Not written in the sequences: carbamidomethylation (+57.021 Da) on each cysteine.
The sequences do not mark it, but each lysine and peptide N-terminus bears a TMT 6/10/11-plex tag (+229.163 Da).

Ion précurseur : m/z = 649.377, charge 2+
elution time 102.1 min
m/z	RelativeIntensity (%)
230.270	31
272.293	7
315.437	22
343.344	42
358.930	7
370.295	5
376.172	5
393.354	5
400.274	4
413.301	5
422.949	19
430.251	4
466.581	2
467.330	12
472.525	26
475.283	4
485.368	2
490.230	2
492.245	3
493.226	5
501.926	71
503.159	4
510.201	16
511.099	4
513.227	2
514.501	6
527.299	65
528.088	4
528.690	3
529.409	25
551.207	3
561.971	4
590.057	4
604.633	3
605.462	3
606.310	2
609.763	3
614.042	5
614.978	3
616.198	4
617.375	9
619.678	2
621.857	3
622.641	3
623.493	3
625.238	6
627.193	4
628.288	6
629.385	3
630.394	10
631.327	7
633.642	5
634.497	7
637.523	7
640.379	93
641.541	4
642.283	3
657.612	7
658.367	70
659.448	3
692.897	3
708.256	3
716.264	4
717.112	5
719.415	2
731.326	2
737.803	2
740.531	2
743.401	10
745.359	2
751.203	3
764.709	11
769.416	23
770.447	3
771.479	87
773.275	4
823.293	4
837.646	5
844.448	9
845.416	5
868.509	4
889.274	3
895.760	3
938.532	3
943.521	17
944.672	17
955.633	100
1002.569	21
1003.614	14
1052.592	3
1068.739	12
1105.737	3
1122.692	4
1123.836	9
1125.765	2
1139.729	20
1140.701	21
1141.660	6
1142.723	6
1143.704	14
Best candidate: IWEIPPSAR
Confidence: confident
PTMs: only the fixed ones
Explained intensity: 30%
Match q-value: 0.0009
From protein: 4-alpha-glucanotransferase (PAPYR_1866, A0ABQ8UTR8)
Observed mass: 1296.739 Da
Residues whose order the peaks leave open: I1-W2, P6-S7, A8-R9
Ions assigned: 430.251 is y4+ | 527.299 is y5+ | 630.394 is a3+ | 640.379 is y6+ | 658.367 is b3+ | 769.416 is y7+ | 771.479 is b4+ | 868.509 is b5+ | 1052.592 is b7+

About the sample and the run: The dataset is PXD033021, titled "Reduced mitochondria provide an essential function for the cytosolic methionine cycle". This sample is of Paratrimastix pyriformis origin. Conditions of this sample: material: cells; tmt channels: differential centrifugation subcellular fractions (LOPIT). The protein sample was treated with trypsin for digestion. The spectra come from Orbitrap Fusion, and fragmentation was by CID.